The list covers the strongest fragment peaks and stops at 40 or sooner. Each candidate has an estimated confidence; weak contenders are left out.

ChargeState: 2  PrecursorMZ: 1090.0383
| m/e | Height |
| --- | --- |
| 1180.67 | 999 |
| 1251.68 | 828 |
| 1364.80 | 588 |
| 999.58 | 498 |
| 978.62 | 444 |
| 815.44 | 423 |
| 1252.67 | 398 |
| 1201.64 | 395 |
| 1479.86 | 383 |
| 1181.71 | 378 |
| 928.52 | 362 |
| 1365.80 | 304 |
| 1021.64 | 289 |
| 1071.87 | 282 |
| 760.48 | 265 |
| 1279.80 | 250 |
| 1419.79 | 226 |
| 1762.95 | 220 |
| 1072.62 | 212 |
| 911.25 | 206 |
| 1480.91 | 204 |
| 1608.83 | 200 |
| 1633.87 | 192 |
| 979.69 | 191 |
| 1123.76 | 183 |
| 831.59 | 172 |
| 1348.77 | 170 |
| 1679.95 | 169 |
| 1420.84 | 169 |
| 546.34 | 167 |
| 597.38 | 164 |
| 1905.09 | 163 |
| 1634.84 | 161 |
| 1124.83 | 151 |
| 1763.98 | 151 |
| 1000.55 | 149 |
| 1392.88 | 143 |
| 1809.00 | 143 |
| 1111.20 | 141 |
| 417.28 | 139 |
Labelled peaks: 417.28 y4 | 546.34 y5 | 760.48 y7 | 831.59 y8 | 978.62 y9 | 1180.67 y11 | 1251.68 y12 | 1364.80 y13 | 1479.86 y14 | 1608.83 y15 | 1679.95 y16 | 1809.00 y17 | 815.44 b7 | 928.52 b8 | 999.58 b9 | 1201.64 b11 | 1348.77 b12 | 1419.79 b13 | 1633.87 b15 | 1762.95 b16 | 1905.09 b18 | 979.69 y9+i | 1000.55 b9+i | 1181.71 y11+i | 1252.67 y12+i | 1365.80 y13+i | 1420.84 b13+i | 1480.91 y14+i | 1634.84 b15+i | 1763.98 b16+i
Top hit: KLEEAEDLASDFATLEAAQK - 99%
Mods: none
Theoretical neutral mass: 2178.0692 Da
Explained intensity: 82%
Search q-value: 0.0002
Taxon: Chlamydomonas reinhardtii
Residues whose order the peaks leave open: K1-E3, S10-D11, T14-L15, Q19-K20

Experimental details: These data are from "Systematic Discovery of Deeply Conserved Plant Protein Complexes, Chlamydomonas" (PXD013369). Derived from Chlamydomonas reinhardtii. Sample conditions: run type: fraction series; strain: UTEX 2337 (cell wall-less); material: whole cells; extract: nuclear extract (CelLytic PN kit); method: size exclusion fractionation (BioSep-SEC-s4000), Orbitrap Fusion; fraction: 27. Digestion enzyme: trypsin. Low-resolution MS/MS; allow 0.5 m/z on fragment masses.